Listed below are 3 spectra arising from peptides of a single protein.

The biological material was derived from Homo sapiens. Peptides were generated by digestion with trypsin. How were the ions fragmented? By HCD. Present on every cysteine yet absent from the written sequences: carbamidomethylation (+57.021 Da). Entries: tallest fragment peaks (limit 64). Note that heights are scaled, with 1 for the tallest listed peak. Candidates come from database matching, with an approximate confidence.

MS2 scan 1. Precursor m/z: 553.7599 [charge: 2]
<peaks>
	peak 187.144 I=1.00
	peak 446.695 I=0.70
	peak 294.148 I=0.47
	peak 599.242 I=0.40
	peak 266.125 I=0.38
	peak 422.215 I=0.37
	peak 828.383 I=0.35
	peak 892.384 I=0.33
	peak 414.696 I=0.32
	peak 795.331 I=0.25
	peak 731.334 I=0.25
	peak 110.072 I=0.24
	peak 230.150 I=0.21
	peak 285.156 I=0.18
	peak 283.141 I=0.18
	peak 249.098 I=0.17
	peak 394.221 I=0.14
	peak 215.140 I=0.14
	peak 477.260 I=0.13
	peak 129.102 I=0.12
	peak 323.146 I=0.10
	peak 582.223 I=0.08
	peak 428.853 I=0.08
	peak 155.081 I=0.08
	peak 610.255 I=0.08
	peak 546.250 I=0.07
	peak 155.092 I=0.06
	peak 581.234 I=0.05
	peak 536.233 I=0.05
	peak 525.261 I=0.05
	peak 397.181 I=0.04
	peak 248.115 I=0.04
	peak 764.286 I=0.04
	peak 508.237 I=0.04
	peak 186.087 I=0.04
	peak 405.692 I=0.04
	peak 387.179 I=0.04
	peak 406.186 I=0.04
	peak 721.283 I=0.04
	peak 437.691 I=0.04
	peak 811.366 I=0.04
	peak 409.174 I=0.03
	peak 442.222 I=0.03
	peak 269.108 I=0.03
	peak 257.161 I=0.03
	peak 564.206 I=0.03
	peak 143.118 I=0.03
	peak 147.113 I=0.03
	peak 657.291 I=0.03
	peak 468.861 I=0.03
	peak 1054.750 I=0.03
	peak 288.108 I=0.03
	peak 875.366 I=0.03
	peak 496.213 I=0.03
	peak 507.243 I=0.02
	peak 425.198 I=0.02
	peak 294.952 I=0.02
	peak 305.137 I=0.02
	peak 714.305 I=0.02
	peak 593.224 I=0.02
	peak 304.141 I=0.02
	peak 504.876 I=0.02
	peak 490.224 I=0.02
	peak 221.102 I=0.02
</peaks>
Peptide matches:
1) TLPGQNSDM(ox)K, 99%
Interpreted peaks: 147.11 [y1]; 294.15 [y2]; 409.17 [y3]; 610.26 [y5]; 795.33 [y7]; 892.38 [y8]; 446.70 [y8++]; 215.14 [b2]; 129.10 [y1-H2O]; 230.15 [y2-CH4SO]; 546.25 [y5-CH4SO]; 593.22 [y5-NH3]; 721.28 [y6-NH3]; 731.33 [y7-CH4SO]; 828.38 [y8-CH4SO]; 414.70 [y8-CH4SO++]; 437.69 [y8-H2O++]; 187.14 [a2]; 283.14 [int. PGQ]; 397.18 [int. PGQN]; 599.24 [int. PGQNSD]

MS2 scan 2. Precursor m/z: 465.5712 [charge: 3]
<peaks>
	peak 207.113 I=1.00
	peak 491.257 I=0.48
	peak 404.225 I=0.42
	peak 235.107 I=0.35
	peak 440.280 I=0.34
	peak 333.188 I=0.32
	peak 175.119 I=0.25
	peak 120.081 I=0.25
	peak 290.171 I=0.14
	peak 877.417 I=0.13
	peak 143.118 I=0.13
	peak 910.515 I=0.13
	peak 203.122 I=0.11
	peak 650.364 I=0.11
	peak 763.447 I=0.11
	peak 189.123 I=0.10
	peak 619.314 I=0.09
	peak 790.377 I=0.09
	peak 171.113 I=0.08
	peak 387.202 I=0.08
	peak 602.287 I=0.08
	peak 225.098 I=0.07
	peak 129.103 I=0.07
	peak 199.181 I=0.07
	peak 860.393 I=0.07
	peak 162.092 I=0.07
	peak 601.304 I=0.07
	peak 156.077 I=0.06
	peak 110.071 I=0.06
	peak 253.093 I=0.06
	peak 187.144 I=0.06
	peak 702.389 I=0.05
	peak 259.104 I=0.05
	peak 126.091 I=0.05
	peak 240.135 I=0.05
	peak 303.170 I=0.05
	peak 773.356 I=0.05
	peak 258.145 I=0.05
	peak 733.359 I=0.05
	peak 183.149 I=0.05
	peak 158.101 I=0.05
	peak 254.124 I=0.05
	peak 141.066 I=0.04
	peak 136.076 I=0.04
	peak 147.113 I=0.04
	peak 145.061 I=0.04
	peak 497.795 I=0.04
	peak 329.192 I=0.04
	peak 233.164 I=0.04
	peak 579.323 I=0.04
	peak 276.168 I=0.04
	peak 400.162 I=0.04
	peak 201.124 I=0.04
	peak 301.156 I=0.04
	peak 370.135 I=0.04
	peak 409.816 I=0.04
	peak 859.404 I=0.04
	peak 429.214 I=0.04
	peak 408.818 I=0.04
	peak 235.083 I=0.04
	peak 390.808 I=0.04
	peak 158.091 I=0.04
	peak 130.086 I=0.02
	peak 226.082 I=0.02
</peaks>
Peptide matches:
1) SFLGLSGNQSAGTR, 99%
Interpreted peaks: 175.12 [y1]; 276.17 [y2]; 333.19 [y3]; 404.23 [y4]; 491.26 [y5]; 619.31 [y6]; 733.36 [y7]; 790.38 [y8]; 877.42 [y9]; 235.11 [b2]; 158.09 [y1-NH3]; 601.30 [y6-H2O]; 602.29 [y6-NH3]; 301.16 [y6-H2O++]; 773.36 [y8-NH3]; 859.40 [y9-H2O]; 860.39 [y9-NH3]; 387.20 [b4-H2O]; 207.11 [a2]; 143.12 [int. LG-CO]; 145.06 [int. SG]; 171.11 [int. LG]; 201.12 [int. LS]; 240.14 [int. GLS-H2O]; 258.15 [int. GLS]; 259.10 [int. SGN]; 120.08 [Imm-F]

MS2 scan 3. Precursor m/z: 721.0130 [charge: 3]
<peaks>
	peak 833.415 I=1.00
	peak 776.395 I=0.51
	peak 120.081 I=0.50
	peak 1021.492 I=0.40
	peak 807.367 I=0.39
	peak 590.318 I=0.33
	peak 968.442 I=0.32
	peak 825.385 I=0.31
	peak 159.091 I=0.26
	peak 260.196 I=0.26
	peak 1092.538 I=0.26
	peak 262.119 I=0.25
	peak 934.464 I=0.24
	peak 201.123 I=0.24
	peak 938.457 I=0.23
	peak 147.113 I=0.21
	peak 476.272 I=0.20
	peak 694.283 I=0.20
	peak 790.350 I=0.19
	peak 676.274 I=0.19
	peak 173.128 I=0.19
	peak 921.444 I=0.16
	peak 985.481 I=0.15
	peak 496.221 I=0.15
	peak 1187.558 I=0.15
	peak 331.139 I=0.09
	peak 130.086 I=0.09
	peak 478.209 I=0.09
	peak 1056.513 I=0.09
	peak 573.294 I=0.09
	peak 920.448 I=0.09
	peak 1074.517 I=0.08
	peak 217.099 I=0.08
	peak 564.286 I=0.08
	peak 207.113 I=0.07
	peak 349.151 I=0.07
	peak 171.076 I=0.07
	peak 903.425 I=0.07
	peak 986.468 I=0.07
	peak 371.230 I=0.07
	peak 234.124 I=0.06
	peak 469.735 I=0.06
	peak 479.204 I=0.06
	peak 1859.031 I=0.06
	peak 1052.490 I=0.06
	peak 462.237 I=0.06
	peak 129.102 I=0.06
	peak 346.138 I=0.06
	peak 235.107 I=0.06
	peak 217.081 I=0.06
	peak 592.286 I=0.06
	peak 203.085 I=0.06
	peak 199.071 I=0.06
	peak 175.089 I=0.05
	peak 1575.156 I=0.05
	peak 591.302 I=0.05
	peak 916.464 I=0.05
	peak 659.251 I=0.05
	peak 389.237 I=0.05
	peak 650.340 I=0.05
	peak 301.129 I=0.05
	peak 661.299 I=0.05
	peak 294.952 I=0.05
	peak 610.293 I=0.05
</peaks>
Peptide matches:
1) ISFNFSEIMASTGWNSELK, 99%
Interpreted peaks: 147.11 [y1]; 260.20 [y2]; 389.24 [y3]; 476.27 [y4]; 590.32 [y5]; 776.40 [y6]; 833.42 [y7]; 934.46 [y8]; 1021.49 [y9]; 1092.54 [y10]; 201.12 [b2]; 462.24 [b4]; 825.39 [b7]; 938.46 [b8]; 129.10 [y1-H2O]; 130.09 [y1-NH3]; 371.23 [y3-H2O]; 573.29 [y5-NH3]; 916.46 [y8-H2O]; 1074.52 [y10-H2O]; 591.30 [b5-H2O]; 592.29 [b5-NH3]; 807.37 [b7-H2O]; 920.45 [b8-H2O]; 921.44 [b8-NH3]; 1052.49 [b9-NH3]; 173.13 [a2]; 175.09 [int. MA-CO]; 199.07 [int. SE-H2O]; 203.09 [int. MA]; 207.11 [int. SF-CO]; 217.08 [int. SE]; 217.10 [int. SF-H2O]; 234.12 [int. FN-CO]; 235.11 [int. SF]; 262.12 [int. FN]; 301.13 [int. WN]; 331.14 [int. SFN-H2O]; 349.15 [int. SFN]; 496.22 [int. SFNF]; 120.08 [Imm-F]; 159.09 [Imm-W]

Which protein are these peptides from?
Uncharacterized protein C9orf43 (C9orf43, Q8TAL5).

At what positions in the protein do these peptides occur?
SFLGLSGNQSAGTR (165-178), TLPGQNSDMK (347-356), ISFNFSEIMASTGWNSELK (422-440).

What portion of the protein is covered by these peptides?
Covered: 43 of 461 residues = 9%.